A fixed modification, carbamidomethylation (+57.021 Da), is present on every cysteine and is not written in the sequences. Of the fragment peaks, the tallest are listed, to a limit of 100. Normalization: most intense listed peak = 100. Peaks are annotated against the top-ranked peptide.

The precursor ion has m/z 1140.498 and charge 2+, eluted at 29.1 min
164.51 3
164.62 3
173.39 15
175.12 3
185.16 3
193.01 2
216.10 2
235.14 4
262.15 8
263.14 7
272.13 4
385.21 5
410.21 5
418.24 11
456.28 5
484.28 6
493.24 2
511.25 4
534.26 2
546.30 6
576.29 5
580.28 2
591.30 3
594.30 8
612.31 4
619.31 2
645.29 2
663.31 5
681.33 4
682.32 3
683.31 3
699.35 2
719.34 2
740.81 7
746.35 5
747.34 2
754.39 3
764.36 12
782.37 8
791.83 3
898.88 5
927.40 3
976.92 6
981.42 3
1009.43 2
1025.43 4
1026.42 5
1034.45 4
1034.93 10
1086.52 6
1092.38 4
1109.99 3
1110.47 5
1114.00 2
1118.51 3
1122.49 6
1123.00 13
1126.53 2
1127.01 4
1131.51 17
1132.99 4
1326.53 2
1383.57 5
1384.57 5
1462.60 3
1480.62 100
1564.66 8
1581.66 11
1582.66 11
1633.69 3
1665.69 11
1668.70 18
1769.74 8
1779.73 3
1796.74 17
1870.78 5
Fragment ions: 591.30 is y5, 981.42 is y8 +TCE, 1110.47 is y9 +E, 1383.57 is y12 +GSE, 1480.62 is y13 +P, 740.81 is y13²⁺, 1581.66 is y14 +T, 1668.70 is y15 +S, 1769.74 is y16 +T, 1870.78 is y17 +T, 1009.43 is y18²⁺ +F, 263.14 is b2 +VY, 410.21 is b3 +F, 511.25 is b4 +T, 612.31 is b5 +T, 1462.60 is y13-H2O, 493.24 is b4-H2O, 594.30 is b5-H2O, 681.33 is b6-H2O, 782.37 is b7-H2O, 235.14 is a2, 1131.51 is precursor-H2O²⁺, 1384.57 is y12 iso1, 1582.66 is y14 iso1
Plausible peptides:
* VYFTTSTPGSEETCESDIEK [very strong, 99%]
Modified residues: only the fixed ones; Chemical formula: C96H146N22O40S; Calculated monoisotopic mass: 2278.9787 Da; Share of listed intensity explained: 50%; Bond coverage: 10 of 19; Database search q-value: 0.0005; Protein: WD40-like Beta Propeller Repeat protein (FEAC_03170, A0A0D8FXK3); Position in protein: 91-110; Precursor neutral mass: 2278.981 Da

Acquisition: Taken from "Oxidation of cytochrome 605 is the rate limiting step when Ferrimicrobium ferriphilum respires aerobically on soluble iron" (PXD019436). The origin of the sample is Ferrimicrobium acidiphilum DSM 19497. Experimental condition: run type: fraction series; strain: DSM 19497; material: cells; fraction: basic reverse phase fraction 06. enzyme=trypsin. Spectra were recorded on Orbitrap Fusion using HCD fragmentation.